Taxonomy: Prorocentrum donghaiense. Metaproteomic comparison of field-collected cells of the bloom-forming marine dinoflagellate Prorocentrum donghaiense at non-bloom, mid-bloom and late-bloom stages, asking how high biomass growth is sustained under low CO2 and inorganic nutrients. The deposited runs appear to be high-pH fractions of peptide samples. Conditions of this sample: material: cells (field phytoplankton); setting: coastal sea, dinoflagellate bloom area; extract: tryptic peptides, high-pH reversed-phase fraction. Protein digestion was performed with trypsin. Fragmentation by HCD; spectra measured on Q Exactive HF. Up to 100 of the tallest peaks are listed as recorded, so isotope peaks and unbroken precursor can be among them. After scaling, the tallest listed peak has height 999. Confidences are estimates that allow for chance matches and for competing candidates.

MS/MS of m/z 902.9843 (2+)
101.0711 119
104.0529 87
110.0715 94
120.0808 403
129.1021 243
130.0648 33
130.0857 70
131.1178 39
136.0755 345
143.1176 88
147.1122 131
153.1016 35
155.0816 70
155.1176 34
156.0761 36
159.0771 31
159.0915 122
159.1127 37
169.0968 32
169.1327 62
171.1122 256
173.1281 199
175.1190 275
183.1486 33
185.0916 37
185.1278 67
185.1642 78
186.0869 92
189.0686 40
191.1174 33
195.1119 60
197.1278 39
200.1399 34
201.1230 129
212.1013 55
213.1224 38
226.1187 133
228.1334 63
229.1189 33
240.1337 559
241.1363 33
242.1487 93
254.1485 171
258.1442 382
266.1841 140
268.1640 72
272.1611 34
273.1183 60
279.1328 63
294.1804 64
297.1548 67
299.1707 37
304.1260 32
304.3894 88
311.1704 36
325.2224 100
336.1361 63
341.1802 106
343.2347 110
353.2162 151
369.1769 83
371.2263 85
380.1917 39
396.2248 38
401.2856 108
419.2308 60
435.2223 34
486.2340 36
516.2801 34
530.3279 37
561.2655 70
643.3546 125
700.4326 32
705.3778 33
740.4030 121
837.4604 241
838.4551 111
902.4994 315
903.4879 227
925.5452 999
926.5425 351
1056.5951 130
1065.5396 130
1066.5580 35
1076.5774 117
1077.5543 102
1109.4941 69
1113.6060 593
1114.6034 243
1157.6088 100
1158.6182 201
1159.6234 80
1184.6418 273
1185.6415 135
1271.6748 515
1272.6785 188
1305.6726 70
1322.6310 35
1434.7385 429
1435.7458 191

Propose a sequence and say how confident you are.
VASIYSAGMPQAVELIR (confidence 99%)

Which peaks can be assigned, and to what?
  925.5452 y8
  1113.6060 y10
  240.1337 b3-H2O
  1271.6748 y12
  1434.7385 y13
  258.1442 b3
  926.5425 y8 M+1
  136.0755 imm. Y
  175.1190 y1
  1184.6418 y11
  171.1122 b2
  1114.6034 y10 M+1
  173.1281 internal SI-CO
  1435.7458 y13 M+1
  1272.6785 y12 M+1
  254.1485 internal ASI-H2O
  353.2162 b4-H2O
  1185.6415 y11 M+1
  226.1187 internal PQ
  201.1230 internal SI
  101.0711 imm. Q
  343.2347 a4
  401.2856 y3
  143.1176 a2
  104.0529 imm. M
  371.2263 b4
  297.1548 internal PQA
  189.0686 internal GM
  396.2248 internal PQAV
  530.3279 y4
  299.1707 internal QAV
  153.1016 b2-H2O
  272.1611 internal ASI
  516.2801 b5-H2O
  435.2223 internal ASIY
  229.1189 internal VE
  241.1363 b3-H2O M+1
  700.4326 y6
  159.0771 internal AS